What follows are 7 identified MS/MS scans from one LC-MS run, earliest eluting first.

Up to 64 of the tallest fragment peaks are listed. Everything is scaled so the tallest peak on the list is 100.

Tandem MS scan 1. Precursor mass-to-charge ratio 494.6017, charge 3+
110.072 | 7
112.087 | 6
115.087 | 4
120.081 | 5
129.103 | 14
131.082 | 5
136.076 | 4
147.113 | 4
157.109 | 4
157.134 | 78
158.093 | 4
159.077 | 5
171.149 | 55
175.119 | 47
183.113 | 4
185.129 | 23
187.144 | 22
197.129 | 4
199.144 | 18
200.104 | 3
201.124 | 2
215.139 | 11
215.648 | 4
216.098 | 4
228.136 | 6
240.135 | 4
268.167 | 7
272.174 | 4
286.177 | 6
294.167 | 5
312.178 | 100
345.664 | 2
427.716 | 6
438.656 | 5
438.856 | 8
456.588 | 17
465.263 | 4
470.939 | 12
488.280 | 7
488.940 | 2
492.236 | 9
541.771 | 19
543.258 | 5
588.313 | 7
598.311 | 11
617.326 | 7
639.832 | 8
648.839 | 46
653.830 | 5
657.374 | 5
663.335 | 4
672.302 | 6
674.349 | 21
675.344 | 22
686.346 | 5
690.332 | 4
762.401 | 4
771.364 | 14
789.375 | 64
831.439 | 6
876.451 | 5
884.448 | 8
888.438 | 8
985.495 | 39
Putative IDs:
  AITLVESSRPDHR with an M+1 precursor | 99%
Share of listed intensity explained: 49%
Ions assigned: 110.072 -> Imm-H, 112.087 -> Imm-R-NH3, 157.109 -> y(1)-H2O, 157.134 -> a(2), 158.093 -> y(1)-NH3, 175.119 -> y(1), 185.129 -> b(2), 187.144 -> internal-IT-CO, 197.129 -> internal-IT-H2O, 215.139 -> internal-IT, 268.167 -> b(3)-H2O, 286.177 -> b(3), 294.167 -> y(2)-H2O, 312.178 -> y(2), 427.716 -> y(7) 2+, 492.236 -> y(8) 2+, 541.771 -> y(9) 2+, 598.311 -> y(10) 2+, 639.832 -> y(11)-H2O 2+, 648.839 -> y(11) 2+, 663.335 -> y(5)-NH3

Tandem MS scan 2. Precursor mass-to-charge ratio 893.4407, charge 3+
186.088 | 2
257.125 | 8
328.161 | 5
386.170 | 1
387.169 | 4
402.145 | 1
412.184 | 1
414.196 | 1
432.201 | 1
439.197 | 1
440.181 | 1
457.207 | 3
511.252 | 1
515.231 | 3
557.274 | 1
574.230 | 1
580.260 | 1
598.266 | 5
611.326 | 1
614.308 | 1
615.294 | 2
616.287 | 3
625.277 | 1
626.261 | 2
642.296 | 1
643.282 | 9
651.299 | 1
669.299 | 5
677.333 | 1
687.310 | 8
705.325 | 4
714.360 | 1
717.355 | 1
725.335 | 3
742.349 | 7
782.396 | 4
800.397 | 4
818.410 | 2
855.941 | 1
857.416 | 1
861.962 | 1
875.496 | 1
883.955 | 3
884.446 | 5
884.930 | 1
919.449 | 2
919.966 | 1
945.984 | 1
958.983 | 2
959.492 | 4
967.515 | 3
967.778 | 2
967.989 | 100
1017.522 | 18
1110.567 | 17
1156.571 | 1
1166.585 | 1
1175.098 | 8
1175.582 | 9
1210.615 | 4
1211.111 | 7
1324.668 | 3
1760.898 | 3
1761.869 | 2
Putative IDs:
  AGQAEWVPAGAASRPAPSPSAPAGTTDR with an M+2 precursor | 90%
Share of listed intensity explained: 76%
Ions assigned: 186.088 -> internal-GQ, 257.125 -> b(3), 328.161 -> b(4), 386.170 -> internal-GQAE, 387.169 -> internal-AEW, 439.197 -> b(5)-H2O, 440.181 -> b(5)-NH3, 457.207 -> b(5), 515.231 -> internal-QAEW, 614.308 -> y(13) 2+, 615.294 -> a(6), 625.277 -> b(6)-H2O, 626.261 -> b(6)-NH3, 643.282 -> b(6), 714.360 -> a(7), 717.355 -> y(7), 725.335 -> b(7)-NH3, 742.349 -> b(7), 800.397 -> b(17)-H2O 2+, 857.416 -> y(9)-H2O, 883.955 -> y(19) 2+, 919.449 -> y(20) 2+, 958.983 -> y(21)-H2O 2+, 959.492 -> y(21)-NH3 2+, 967.989 -> y(21) 2+, 1017.522 -> y(22) 2+, 1110.567 -> y(23) 2+, 1156.571 -> y(12), 1166.585 -> y(24)-NH3 2+, 1175.098 -> y(24) 2+, 1210.615 -> y(25) 2+, 1211.111 -> y(25) 2+ isotope, 1324.668 -> y(14)

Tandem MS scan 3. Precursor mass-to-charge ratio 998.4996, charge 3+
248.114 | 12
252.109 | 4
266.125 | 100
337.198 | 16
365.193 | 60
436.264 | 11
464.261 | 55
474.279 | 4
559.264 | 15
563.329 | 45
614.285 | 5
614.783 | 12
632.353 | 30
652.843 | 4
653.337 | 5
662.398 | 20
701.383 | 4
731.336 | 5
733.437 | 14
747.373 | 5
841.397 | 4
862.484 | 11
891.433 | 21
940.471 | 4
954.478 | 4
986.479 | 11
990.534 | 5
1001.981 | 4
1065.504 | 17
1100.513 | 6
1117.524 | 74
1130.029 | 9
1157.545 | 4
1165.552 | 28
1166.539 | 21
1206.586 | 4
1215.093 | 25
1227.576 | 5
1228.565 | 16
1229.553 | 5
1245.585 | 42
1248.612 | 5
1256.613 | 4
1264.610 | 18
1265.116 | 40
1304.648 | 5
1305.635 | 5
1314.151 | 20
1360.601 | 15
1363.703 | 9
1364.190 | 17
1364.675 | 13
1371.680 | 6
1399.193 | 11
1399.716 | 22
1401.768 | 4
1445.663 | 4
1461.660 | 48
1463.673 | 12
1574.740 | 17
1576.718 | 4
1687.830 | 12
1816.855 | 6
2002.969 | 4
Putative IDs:
  GHAVVVVAEGAGQELITDQPEGSDASGNRK with an M+2 precursor | 99%
Share of listed intensity explained: 86%
Ions assigned: 248.114 -> b(3)-H2O, 266.125 -> b(3), 337.198 -> a(4), 365.193 -> b(4), 436.264 -> a(5), 464.261 -> b(5), 474.279 -> y(4), 559.264 -> y(11) 2+, 563.329 -> b(6), 614.285 -> y(12)-H2O 2+, 614.783 -> y(12)-NH3 2+, 632.353 -> y(6), 652.843 -> b(14) 2+, 662.398 -> b(7), 731.336 -> y(14) 2+, 733.437 -> b(8), 747.373 -> y(7), 862.484 -> b(9), 891.433 -> y(9), 990.534 -> b(11), 1065.504 -> y(21) 2+, 1100.513 -> y(11)-NH3, 1117.524 -> y(11), 1130.029 -> y(22) 2+, 1165.552 -> y(23) 2+, 1206.586 -> y(24)-NH3 2+, 1215.093 -> y(24) 2+, 1227.576 -> y(12)-H2O, 1228.565 -> y(12)-NH3, 1245.585 -> y(12), 1264.610 -> y(25) 2+, 1265.116 -> y(25) 2+ isotope, 1304.648 -> b(14), 1305.635 -> y(26)-NH3 2+, 1314.151 -> y(26) 2+, 1360.601 -> y(13), 1363.703 -> y(27) 2+, 1399.193 -> y(28) 2+, 1399.716 -> b(15)-H2O, 1461.660 -> y(14), 1574.740 -> y(15), 1687.830 -> y(16), 1816.855 -> y(17)

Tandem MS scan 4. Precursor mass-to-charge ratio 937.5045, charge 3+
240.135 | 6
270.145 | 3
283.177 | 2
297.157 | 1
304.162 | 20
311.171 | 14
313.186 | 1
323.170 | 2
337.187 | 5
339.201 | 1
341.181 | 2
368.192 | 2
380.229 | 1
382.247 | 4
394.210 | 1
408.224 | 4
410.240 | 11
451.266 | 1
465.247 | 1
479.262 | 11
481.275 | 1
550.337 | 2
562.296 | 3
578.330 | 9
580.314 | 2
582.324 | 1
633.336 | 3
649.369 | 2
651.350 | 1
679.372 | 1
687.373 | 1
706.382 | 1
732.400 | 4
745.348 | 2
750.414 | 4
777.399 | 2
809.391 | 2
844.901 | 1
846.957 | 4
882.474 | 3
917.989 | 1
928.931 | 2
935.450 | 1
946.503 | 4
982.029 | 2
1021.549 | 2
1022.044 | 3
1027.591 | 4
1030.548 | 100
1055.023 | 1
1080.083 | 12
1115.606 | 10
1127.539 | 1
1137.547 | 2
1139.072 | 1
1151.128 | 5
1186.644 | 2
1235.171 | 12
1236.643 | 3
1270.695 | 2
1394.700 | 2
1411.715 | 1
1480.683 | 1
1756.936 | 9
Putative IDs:
  TAPAPAAAVPAGAAPLAPVAAATRPTGADER with an M+1 precursor | 99%
Share of listed intensity explained: 83%
Ions assigned: 240.135 -> internal-APA, 270.145 -> b(3), 297.157 -> internal-PAGA, 304.162 -> y(2), 311.171 -> internal-APAA, 313.186 -> a(4), 323.170 -> b(4)-H2O, 337.187 -> internal-APAP, 339.201 -> internal-AAVP, 341.181 -> b(4), 368.192 -> internal-PAGAA, 408.224 -> internal-PAPAA, 410.240 -> internal-PAAAV, 465.247 -> internal-PAGAAP, 479.262 -> internal-PAPAAA, 562.296 -> b(7)-H2O, 580.314 -> b(7), 633.336 -> b(8)-H2O, 651.350 -> b(8), 706.382 -> y(14) 2+, 732.400 -> b(9)-H2O, 745.348 -> y(7), 750.414 -> b(9), 846.957 -> y(17) 2+, 882.474 -> y(18) 2+, 917.989 -> y(19) 2+, 946.503 -> y(20) 2+, 982.029 -> y(21) 2+, 1021.549 -> y(22)-H2O 2+, 1022.044 -> y(22)-NH3 2+, 1030.548 -> y(22) 2+, 1080.083 -> y(23) 2+, 1115.606 -> y(24) 2+, 1127.539 -> y(11)-NH3, 1151.128 -> y(25) 2+, 1186.644 -> y(26) 2+, 1235.171 -> y(27) 2+, 1270.695 -> y(28) 2+, 1394.700 -> y(14)-NH3, 1411.715 -> y(14)

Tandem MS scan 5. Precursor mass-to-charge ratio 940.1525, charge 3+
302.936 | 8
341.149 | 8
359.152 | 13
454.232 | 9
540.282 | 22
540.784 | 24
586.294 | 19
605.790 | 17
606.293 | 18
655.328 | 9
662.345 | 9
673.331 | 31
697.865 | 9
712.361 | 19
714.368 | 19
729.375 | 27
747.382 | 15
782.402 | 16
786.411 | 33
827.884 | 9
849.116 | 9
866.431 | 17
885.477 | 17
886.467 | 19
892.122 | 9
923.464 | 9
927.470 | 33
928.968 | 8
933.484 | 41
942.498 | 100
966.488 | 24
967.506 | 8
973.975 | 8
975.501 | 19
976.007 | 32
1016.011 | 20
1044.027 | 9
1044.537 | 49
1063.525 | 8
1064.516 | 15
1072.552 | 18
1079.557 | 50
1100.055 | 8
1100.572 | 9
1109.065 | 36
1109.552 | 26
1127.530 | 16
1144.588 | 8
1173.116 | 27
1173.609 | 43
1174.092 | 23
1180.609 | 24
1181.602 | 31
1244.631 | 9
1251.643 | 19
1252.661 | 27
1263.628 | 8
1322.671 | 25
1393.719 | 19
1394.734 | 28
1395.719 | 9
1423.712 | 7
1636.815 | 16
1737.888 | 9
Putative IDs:
  AAESLKEHGATDVIAAATHGVLSGPAADR with an M+3 precursor | 99%
Share of listed intensity explained: 62%
Ions assigned: 341.149 -> b(4)-H2O, 359.152 -> b(4), 454.232 -> b(5)-H2O, 540.282 -> y(11) 2+, 540.784 -> y(11) 2+ isotope, 586.294 -> y(6), 605.790 -> b(12) 2+, 606.293 -> b(12) 2+ isotope, 655.328 -> b(13) 2+, 673.331 -> y(7), 712.361 -> b(7)-NH3, 729.375 -> b(7), 747.382 -> b(15) 2+, 786.411 -> y(8), 866.431 -> b(8), 885.477 -> y(9), 923.464 -> b(9), 928.968 -> b(19)-NH3 2+, 933.484 -> parent-NH3 3+, 942.498 -> y(10), 966.488 -> y(21)-H2O 2+, 975.501 -> y(21) 2+, 976.007 -> y(21) 2+ isotope, 1044.027 -> y(22) 2+, 1044.537 -> y(22) 2+ isotope, 1079.557 -> y(11), 1100.055 -> y(23)-NH3 2+, 1180.609 -> y(12), 1181.602 -> y(12) isotope, 1251.643 -> y(13), 1263.628 -> b(27) 2+, 1322.671 -> y(14), 1393.719 -> y(15), 1394.734 -> y(15) isotope

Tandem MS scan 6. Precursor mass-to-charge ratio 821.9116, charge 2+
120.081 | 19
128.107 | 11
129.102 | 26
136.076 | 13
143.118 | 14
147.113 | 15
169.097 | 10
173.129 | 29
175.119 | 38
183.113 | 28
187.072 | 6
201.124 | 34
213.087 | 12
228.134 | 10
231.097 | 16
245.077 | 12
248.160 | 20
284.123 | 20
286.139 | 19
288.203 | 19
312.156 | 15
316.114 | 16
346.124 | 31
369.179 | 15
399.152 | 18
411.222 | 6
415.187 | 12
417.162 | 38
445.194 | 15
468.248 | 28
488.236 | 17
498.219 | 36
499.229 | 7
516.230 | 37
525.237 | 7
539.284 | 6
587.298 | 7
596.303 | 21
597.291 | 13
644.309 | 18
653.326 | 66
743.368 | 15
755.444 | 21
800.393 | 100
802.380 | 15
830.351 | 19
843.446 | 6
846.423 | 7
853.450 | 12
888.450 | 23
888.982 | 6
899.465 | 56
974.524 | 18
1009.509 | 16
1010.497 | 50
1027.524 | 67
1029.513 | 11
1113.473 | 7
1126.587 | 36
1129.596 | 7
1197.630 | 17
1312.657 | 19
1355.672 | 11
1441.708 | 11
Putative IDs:
  VTEDAVQVFGGAGYTK with an M+1 precursor | 99%
Share of listed intensity explained: 74%
Ions assigned: 120.081 -> Imm-F, 129.102 -> y(1)-H2O, 136.076 -> Imm-Y, 147.113 -> y(1), 173.129 -> a(2), 183.113 -> b(2)-H2O, 187.072 -> internal-DA, 201.124 -> b(2), 213.087 -> internal-TE-H2O, 228.134 -> internal-VQ, 231.097 -> internal-TE, 245.077 -> internal-ED, 248.160 -> y(2), 286.139 -> internal-DAV, 312.156 -> b(3)-H2O, 316.114 -> internal-EDA, 346.124 -> internal-TED, 411.222 -> y(3), 417.162 -> internal-TEDA, 445.194 -> b(4), 468.248 -> y(4), 488.236 -> a(5), 498.219 -> b(5)-H2O, 516.230 -> b(5), 539.284 -> y(5), 596.303 -> y(6), 597.291 -> b(6)-H2O, 653.326 -> y(7), 743.368 -> b(7), 800.393 -> y(8), 899.465 -> y(9), 1009.509 -> y(10)-H2O, 1010.497 -> y(10)-NH3, 1027.524 -> y(10), 1126.587 -> y(11), 1197.630 -> y(12), 1312.657 -> y(13), 1441.708 -> y(14)

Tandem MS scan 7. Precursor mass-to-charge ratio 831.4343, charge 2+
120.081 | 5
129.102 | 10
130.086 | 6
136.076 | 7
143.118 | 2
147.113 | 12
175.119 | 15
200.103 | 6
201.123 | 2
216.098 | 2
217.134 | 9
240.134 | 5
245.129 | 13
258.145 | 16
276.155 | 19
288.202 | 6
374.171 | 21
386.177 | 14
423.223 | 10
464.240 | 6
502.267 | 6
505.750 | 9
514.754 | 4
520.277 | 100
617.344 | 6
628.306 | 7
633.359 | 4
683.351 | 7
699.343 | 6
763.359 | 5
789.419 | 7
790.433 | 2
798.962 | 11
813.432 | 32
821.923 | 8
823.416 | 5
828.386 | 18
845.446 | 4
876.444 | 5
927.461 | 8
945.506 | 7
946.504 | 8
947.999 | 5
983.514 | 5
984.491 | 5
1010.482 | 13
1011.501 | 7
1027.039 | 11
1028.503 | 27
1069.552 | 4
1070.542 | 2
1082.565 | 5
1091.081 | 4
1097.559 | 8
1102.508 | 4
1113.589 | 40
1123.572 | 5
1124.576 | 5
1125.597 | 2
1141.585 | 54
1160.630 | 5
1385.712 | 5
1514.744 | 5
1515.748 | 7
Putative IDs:
  RGGDIEAEVTIPFEK with an M+1 precursor | 99%
Share of listed intensity explained: 68%
Ions assigned: 120.081 -> Imm-F, 129.102 -> y(1)-H2O, 130.086 -> y(1)-NH3, 147.113 -> y(1), 201.123 -> internal-VT, 217.134 -> internal-PF-CO, 245.129 -> internal-PF, 258.145 -> y(2)-H2O, 276.155 -> y(2), 374.171 -> internal-PFE, 386.177 -> b(4), 423.223 -> y(3), 502.267 -> y(4)-H2O, 505.750 -> b(10)-H2O 2+, 514.754 -> b(10) 2+, 520.277 -> y(4), 628.306 -> b(6), 633.359 -> y(5), 699.343 -> b(7), 821.923 -> parent-H2O 2+, 828.386 -> b(8), 927.461 -> b(9), 1010.482 -> b(10)-H2O, 1028.503 -> b(10), 1113.589 -> a(11), 1123.572 -> b(11)-H2O, 1124.576 -> b(11)-H2O isotope, 1141.585 -> b(11), 1385.712 -> b(13), 1514.744 -> b(14), 1515.748 -> b(14) isotope

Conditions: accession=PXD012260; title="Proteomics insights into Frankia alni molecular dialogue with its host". Source species: Frankia alni ACN14a. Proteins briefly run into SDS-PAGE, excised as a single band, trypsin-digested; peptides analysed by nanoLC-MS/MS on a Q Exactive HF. Experimental condition: strain: ACN14a. Proteins were subjected to digestion with trypsin.